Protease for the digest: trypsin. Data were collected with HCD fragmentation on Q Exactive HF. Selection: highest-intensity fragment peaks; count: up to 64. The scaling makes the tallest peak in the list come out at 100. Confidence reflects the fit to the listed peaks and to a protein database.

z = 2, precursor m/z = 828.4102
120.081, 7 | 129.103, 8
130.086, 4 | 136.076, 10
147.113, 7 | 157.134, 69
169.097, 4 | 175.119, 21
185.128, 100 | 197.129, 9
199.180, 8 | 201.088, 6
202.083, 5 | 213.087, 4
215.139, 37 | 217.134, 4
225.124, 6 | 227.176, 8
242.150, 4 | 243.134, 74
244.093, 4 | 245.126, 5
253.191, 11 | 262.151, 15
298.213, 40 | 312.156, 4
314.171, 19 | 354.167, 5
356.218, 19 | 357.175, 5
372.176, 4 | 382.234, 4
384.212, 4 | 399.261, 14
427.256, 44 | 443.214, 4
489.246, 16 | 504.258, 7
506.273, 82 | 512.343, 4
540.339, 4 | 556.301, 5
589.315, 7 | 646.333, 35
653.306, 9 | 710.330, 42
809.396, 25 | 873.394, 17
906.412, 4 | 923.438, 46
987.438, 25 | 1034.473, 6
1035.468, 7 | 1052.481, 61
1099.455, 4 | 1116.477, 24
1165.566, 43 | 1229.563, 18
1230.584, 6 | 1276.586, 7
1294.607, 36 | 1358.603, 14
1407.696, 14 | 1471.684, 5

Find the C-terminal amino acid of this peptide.
Arginine (R)

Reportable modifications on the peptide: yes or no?
Yes, record oxidation on M10.

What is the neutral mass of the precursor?
1654.806 Da, the result of (m/z minus 1.00728) times 2.

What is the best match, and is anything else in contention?
AIIELENYGM[+15.9949]PFSR
How sure: near certain, 99%

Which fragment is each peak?
120.081 = imm. F, 136.076 = imm. Y, 157.134 = a2, 175.119 = y1, 185.128 = b2, 199.180 = internal II-CO, 215.139 = internal IE-CO, 225.124 = internal IE-H2O, 227.176 = internal II, 243.134 = internal IE, 244.093 = internal EN, 245.126 = y2-NH3, 262.151 = y2, 298.213 = b3, 354.167 = internal ELE-H2O, 356.218 = internal IIE, 357.175 = internal LEN, 372.176 = internal ELE, 399.261 = a4, 427.256 = b4, 489.246 = y4-NH3, 506.273 = y4, 512.343 = a5, 540.339 = b5, 646.333 = y6-CH4SO, 653.306 = y5, 710.330 = y6, 809.396 = y7-CH4SO, 873.394 = y7, 923.438 = y8-CH4SO, 987.438 = y8, 1052.481 = y9-CH4SO, 1099.455 = y9-NH3, 1116.477 = y9, 1165.566 = y10-CH4SO, 1229.563 = y10, 1294.607 = y11-CH4SO, 1358.603 = y11, 1407.696 = y12-CH4SO, 1471.684 = y12

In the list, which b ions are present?
b2, b3, b4 and b5.